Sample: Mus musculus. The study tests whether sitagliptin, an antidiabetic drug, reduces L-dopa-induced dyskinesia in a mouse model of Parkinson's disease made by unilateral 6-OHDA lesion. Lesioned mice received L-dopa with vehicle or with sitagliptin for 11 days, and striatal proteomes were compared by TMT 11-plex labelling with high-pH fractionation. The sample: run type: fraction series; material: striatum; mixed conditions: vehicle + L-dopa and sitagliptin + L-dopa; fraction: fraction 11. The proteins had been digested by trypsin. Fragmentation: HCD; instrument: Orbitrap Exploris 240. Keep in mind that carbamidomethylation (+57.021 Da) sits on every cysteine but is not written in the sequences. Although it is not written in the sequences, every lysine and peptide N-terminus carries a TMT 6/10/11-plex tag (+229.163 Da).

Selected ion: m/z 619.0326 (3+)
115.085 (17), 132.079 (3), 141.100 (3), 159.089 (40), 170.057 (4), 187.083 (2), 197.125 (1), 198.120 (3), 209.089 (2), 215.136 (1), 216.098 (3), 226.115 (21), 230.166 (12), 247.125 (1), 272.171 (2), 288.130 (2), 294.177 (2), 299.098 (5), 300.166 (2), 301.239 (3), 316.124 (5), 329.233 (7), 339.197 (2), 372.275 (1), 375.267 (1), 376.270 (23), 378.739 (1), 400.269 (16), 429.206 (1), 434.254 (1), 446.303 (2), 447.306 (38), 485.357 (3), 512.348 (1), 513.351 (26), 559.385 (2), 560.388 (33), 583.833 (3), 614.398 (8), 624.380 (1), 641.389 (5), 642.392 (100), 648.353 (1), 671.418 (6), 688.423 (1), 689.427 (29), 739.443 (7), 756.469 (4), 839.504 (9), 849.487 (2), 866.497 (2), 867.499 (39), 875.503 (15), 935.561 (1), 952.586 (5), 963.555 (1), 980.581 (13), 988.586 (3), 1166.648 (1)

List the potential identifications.
1. VALEPQLWELAK | secure, 99%

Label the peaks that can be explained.
y1 = 376.270, y2 = 447.306, y3 = 560.388, y4 = 689.427, y5 = 875.503, y6 = 988.586, b1 = 329.233, b2 = 400.269, b3 = 513.351, b4 = 642.392, b5 = 739.443, b6 = 867.499, b7 = 980.581, b8 = 1166.648, y4-H2O = 671.418, b4-H2O = 624.380, b6-H2O = 849.487, b7-NH3 = 963.555, a1 = 301.239, a2 = 372.275, a3 = 485.357, a4 = 614.398, a6 = 839.504, a7 = 952.586, int. PQ-CO = 198.120, int. PQ = 226.115, int. LW-CO = 272.171, int. WE-CO = 288.130, int. LW = 300.166, int. WE = 316.124, int. PQL = 339.197, int. LWE = 429.206, W immonium = 159.089, whole tag = 230.166

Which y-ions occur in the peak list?
y1, y2, y3, y4, y5 and y6.